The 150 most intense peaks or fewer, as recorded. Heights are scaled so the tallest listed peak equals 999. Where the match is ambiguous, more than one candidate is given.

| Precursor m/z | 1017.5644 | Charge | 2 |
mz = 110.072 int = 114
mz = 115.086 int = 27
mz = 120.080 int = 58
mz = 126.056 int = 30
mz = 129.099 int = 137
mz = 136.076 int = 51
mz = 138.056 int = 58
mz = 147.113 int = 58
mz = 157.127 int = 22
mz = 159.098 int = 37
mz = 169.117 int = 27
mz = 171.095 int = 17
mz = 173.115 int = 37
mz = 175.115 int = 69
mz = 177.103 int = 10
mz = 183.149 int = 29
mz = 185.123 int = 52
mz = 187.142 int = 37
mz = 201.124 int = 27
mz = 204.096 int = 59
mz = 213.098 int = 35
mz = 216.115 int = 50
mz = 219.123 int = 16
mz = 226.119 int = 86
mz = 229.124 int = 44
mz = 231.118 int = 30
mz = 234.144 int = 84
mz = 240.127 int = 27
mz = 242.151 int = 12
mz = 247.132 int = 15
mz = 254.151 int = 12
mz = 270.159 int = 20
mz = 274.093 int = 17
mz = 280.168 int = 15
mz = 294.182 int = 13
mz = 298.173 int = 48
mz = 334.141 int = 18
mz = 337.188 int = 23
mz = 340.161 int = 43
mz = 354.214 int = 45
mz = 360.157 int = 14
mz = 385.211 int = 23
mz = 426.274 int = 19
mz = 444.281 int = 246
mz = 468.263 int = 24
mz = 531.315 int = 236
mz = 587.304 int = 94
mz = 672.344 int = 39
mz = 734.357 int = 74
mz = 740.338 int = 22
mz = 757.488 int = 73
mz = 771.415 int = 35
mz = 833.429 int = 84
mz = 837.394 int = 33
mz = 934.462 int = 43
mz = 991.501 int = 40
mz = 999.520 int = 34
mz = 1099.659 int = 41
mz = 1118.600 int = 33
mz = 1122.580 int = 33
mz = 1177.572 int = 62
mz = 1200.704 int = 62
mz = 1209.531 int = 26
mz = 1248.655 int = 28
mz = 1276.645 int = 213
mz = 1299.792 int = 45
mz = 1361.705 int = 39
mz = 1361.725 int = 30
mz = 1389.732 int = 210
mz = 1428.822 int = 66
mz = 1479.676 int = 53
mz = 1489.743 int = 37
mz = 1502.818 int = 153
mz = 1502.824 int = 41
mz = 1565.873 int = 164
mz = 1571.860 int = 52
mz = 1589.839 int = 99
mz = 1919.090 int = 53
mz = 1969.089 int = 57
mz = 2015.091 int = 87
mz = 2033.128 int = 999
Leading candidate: GGPEKHEVTGWVLISPLSK (prob. 90%)
Molecular formula: C93H148N24O27
Theoretical neutral mass: 2033.0946 Da
Precursor mass error: +9.7 ppm
Intensity explained: 23%
Bond coverage: 10 of 18
Source protein: Insulin-like growth factor-binding protein 7 (Igfbp7, A0AAD8GJ65)
Order not fixed by the main ion series: G1-K5, G10-V12, P16-L17
Interpreted peaks: 444.281 y(4), 531.315 y(5), 1565.873 y(14), 110.072 Imm-H, 234.144 y(2), 757.488 y(7), 1428.822 y(13), 1200.704 y(11), 147.113 y(1), 1299.792 y(12), 1099.659 y(10), 385.211 internal SPLS, 426.274 y(4)-H2O

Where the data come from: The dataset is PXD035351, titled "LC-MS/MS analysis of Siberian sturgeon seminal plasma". The sample derives from Acipenser baerii. The sample: material: seminal plasma; treatment: LH-RH injection. Digestion of the proteins employed trypsin. Instrument = Orbitrap Exploris 480.